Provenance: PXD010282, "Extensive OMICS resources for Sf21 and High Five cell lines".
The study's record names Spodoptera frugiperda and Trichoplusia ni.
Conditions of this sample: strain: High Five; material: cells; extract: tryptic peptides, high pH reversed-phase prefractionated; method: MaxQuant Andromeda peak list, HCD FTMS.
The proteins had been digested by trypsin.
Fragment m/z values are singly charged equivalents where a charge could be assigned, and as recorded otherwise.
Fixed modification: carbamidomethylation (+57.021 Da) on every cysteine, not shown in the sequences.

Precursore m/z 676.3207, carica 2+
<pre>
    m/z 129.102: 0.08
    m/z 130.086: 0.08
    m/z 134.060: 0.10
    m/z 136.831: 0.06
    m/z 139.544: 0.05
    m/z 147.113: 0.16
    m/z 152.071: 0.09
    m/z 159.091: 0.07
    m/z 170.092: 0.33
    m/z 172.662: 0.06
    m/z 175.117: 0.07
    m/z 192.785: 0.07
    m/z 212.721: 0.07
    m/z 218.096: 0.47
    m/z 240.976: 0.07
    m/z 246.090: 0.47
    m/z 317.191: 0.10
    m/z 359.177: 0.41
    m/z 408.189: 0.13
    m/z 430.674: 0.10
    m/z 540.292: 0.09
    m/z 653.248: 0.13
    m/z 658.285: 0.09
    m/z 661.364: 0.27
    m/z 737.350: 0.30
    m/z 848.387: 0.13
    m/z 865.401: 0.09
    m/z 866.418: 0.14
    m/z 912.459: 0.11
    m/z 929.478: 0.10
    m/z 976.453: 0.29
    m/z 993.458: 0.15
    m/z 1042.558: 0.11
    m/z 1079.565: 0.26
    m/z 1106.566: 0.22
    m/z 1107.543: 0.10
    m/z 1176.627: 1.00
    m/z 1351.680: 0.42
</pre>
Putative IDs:
  NMLQQSIENM[Oxidation]K: high
PTMs: oxidation on M10 | Monoisotopic mass: 1350.6272 Da | Share of listed intensity explained: 43% | From protein: tRNA dimethylallyltransferase (LOC113497756, A0A7E5VY96) | Residues: 348-358 | Precursor neutral mass: 1350.627 Da
Fragment ions:
<pre>
    m/z 129.102: 0.08 = y1-H2O
    m/z 130.086: 0.08 = y1-NH3
    m/z 134.060: 0.10 = ?
    m/z 136.831: 0.06 = ?
    m/z 139.544: 0.05 = ?
    m/z 147.113: 0.16 = y1
    m/z 152.071: 0.09 = ?
    m/z 159.091: 0.07 = ?
    m/z 170.092: 0.33 = ?
    m/z 172.662: 0.06 = ?
    m/z 175.117: 0.07 = ?
    m/z 192.785: 0.07 = ?
    m/z 212.721: 0.07 = ?
    m/z 218.096: 0.47 = a2
    m/z 240.976: 0.07 = ?
    m/z 246.090: 0.47 = b2
    m/z 317.191: 0.10 = ?
    m/z 359.177: 0.41 = b3
    m/z 408.189: 0.13 = y3
    m/z 430.674: 0.10 = ?
    m/z 540.292: 0.09 = ?
    m/z 653.248: 0.13 = ?
    m/z 658.285: 0.09 = ?
    m/z 661.364: 0.27 = ?
    m/z 737.350: 0.30 = y6
    m/z 848.387: 0.13 = y7-NH3
    m/z 865.401: 0.09 = y7
    m/z 866.418: 0.14 = ?
    m/z 912.459: 0.11 = ?
    m/z 929.478: 0.10 = ?
    m/z 976.453: 0.29 = y8-NH3
    m/z 993.458: 0.15 = y8
    m/z 1042.558: 0.11 = ?
    m/z 1079.565: 0.26 = ?
    m/z 1106.566: 0.22 = y9
    m/z 1107.543: 0.10 = ?
    m/z 1176.627: 1.00 = ?
    m/z 1351.680: 0.42 = ?
</pre>